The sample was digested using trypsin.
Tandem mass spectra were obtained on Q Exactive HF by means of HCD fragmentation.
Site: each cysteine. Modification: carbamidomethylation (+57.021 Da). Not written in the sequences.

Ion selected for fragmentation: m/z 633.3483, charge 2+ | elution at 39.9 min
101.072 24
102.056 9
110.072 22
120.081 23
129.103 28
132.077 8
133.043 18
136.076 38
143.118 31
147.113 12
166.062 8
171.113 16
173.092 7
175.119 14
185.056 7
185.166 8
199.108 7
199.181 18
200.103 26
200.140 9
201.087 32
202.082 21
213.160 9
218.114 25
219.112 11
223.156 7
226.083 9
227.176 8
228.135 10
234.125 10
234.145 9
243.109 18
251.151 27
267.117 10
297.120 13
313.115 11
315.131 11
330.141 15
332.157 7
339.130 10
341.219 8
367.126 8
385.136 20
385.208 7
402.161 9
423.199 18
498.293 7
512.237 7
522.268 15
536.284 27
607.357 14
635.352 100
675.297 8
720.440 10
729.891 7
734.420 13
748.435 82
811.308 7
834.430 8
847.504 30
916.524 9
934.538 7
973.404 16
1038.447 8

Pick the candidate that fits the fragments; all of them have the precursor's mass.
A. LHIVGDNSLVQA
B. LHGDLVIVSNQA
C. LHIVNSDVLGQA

Option B: LHGDLVIVSNQA. The number of matched b and y ions is 3 for A, 9 for B and 2 for C.

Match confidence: near certain, 99%
Peak assignments: y2 at 218.11; y3 at 332.16; b2 at 251.15; b4 at 423.20; b5 at 536.28; b6 at 635.35; b7 at 748.44; b8 at 847.50; b9 at 934.54; y2-H2O at 200.10; y2-NH3 at 201.09; y3-NH3 at 315.13; y4-NH3 at 402.16; b9-H2O at 916.52; a2 at 223.16; a6 at 607.36; a7 at 720.44; internal SNQ at 330.14; internal GDLV at 385.21; imm Q at 101.07; imm H at 110.07